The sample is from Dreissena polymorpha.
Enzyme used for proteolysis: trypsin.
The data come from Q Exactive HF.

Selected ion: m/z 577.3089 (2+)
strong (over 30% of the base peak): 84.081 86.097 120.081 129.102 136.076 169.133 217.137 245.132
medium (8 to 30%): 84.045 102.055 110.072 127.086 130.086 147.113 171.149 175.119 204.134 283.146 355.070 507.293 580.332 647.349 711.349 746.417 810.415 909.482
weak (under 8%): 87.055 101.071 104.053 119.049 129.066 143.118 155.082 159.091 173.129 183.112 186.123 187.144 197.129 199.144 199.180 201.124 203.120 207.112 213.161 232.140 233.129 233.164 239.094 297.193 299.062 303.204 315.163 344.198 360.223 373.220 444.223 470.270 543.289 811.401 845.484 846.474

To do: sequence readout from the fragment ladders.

For precursor m/z 577.3089 and charge 2+: neutral mass 1152.603 Da.

The y ions, taken from the C-terminus, build up from water plus a proton (19.018):
y1 147.113: +128.095 = K
y2 204.134: +57.021 = G
y3 303.204: +99.070 = V
y4 360.223: +57.019 = G
y5 507.293: +147.070 = F
y7 711.349: +204.056 = a gap that fits G + M(+15.99) (order open)
y8 810.415: +99.066 = V
y9 909.482: +99.067 = V
Delta (MH+ - last y): 244.13 = a gap that fits F + P, or L/I + M (order open)

The b ions, taken from the N-terminus, build up from a proton (1.007):
b2 245.132: +244.125 = a gap that fits F + P, or L/I + M (order open)
b3 344.198: +99.066 = V

What the steps support is (244.125 Da)VV(204.056 Da)FGVGK; they leave the rest open.

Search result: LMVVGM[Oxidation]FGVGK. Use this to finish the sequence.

244.125: LM, 244.125 by calculation
204.056: GM[Oxidation], 204.057 by calculation
The peptide's calculated mass is 1152.604 Da.

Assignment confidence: 85%
Alternatives: LMVVGMYGVGK (15%)
Peak assignments for the leading candidate:
84.081: Imm-K-17
86.097: Imm-L/I
104.053: Imm-M
120.081: Imm-F
129.102: y1-18
130.086: y1-17
147.113: y1
171.149: int VV-28
186.123: y2-18
199.144: int VV
204.134: y2
217.137: a2
245.132: b2
303.204: y3
344.198: b3
360.223: y4
507.293: y5
647.349: y7-64
711.349: y7
746.417: y8-64
810.415: y8
845.484: y9-64
909.482: y9